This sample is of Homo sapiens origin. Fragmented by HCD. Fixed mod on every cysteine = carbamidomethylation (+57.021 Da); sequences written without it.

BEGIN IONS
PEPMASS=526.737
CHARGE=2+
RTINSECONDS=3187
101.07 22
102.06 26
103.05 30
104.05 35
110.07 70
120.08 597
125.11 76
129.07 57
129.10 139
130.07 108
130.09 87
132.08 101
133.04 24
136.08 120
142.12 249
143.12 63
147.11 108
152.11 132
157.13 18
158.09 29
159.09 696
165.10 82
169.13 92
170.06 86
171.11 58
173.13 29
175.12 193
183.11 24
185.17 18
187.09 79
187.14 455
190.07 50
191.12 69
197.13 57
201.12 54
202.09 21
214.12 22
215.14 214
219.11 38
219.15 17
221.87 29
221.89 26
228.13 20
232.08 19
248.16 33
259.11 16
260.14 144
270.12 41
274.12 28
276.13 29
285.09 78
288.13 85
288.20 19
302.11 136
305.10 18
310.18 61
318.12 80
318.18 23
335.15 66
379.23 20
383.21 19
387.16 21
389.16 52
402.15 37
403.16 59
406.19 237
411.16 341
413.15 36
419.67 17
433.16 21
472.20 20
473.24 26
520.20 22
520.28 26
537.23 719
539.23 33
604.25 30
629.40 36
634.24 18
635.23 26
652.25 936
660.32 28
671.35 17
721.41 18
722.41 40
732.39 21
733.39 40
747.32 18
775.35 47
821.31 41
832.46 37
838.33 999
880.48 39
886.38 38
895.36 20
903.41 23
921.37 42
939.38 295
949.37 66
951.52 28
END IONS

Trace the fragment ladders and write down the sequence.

Precursor neutral mass is 1051.459 Da (m/z 526.737, charge state 2+).

y series, C-terminal end first, starting from the mass of water plus a proton (19.018):
y1 175.12: +156.10 = R
y2 335.15: +160.03 = C(+57.02)
y3 406.19: +71.04 = A
y4 537.23: +131.04 = M
y5 652.25: +115.02 = D
y6 838.33: +186.08 = W
y7 939.38: +101.05 = T
Last y -> MH+ (whole peptide): 113.09 = L/I

The peptide in the match is LTWDMACR, at 1051.458 Da by calculation. These steps cannot tell L from I.

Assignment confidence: confident
Identified fragments: 838.33 = y6, 652.25 = y5, 537.23 = y4, 159.09 = immonium W, 187.14 = a2, 411.16 = y6-NH3^2, 939.38 = y7, 406.19 = y3, 215.14 = b2, 175.12 = y1, 260.14 = int(TW-CO), 302.11 = int(WD), 288.13 = int(TW), 318.12 = y2-NH3, 335.15 = y2, 403.16 = int(TWD), 197.13 = b2-H2O, 389.16 = y3-NH3, 921.37 = y7-H2O, 270.12 = int(TW-H2O), 821.31 = y6-NH3, 104.05 = immonium M, 158.09 = y1-NH3, 274.12 = int(WD-CO), 635.23 = y5-NH3, 133.04 = immonium C(cam), 520.20 = y4-NH3, 433.16 = int(WDM), 232.08 = int(AC), 383.21 = b3-H2O, 634.24 = y5-H2O, 419.67 = y6^2